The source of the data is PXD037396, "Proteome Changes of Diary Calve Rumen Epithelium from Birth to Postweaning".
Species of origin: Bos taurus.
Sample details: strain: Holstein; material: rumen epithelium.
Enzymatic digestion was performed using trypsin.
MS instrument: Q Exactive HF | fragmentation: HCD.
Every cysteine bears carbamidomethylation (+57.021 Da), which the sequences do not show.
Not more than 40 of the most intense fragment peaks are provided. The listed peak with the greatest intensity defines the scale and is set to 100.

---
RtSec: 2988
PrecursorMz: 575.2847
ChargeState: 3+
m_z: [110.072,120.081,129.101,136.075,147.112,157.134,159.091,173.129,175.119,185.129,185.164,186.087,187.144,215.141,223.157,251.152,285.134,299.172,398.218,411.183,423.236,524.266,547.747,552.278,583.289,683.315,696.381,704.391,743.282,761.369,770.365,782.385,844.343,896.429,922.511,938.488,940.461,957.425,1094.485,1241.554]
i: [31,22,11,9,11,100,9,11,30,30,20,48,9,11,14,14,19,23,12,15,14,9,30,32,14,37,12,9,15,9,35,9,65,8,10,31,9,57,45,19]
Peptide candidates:
- ALGQLFHITCFTCR | high, 99%
Formula: C76H118N22O20S2; Monoisotopic mass: 1722.8334 Da; Error: -0.7 ppm; Matched intensity: 65%; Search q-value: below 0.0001; Protein match: Zyxin (ZYX, F6PUM3); Residues: 442-455; Species: Bos taurus; Precursor neutral mass: 1722.832 Da; Residues the ladder does not order: A1-L2, G3-L5, T9-C13
Labelled peaks:
110.072 imm H
120.081 imm F
157.134 a2
175.119 y1
185.129 b2
186.087 GQ internal
223.157 HI-CO internal
251.152 HI internal
285.134 FH internal
299.172 LGQ internal
398.218 LFH internal
547.747 y8^2
770.365 y12^2
844.343 y6
957.425 y7
1094.485 y8
1241.554 y9